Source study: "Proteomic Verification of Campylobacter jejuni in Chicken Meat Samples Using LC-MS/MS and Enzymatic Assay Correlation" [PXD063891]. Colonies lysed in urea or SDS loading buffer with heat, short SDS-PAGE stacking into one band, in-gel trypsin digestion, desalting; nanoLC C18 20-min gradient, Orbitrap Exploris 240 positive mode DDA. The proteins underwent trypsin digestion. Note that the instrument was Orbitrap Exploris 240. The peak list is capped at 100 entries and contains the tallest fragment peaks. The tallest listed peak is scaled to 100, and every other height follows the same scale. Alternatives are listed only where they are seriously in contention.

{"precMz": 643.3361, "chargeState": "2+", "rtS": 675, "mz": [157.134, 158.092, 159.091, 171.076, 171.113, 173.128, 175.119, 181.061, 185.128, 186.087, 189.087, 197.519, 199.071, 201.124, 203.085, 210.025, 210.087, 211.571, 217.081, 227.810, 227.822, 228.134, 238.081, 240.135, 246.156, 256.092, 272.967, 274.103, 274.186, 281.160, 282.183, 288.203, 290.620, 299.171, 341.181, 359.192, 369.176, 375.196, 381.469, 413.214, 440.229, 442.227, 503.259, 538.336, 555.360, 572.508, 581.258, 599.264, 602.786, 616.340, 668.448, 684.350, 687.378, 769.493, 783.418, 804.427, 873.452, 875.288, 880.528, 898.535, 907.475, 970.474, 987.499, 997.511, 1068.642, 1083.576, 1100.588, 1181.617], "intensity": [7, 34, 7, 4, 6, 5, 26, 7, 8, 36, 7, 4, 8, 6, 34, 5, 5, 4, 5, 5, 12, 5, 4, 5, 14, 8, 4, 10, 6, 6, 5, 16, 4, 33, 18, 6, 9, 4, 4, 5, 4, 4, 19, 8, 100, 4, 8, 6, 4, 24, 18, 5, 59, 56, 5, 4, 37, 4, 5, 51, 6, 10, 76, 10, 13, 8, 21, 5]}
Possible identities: {"NALNWAIQEAR": "99%"}
Modifications: none; Calculated monoisotopic mass: 1284.6575 Da; Share of listed intensity explained: 45%; Residues the ladder does not order: N1-A2
Peak labels: 157.134 internal AL-28, 158.092 a2, 159.091 Imm-W, 175.119 y1, 185.128 internal AL, 186.087 b2, 228.134 internal LN, 246.156 y2, 281.160 b3-18, 299.171 b3, 375.196 y3, 413.214 b4, 442.227 internal AIQE, 503.259 y4, 616.340 y5, 687.378 y6, 783.418 b7, 873.452 y7, 970.474 y8-17, 987.499 y8, 1100.588 y9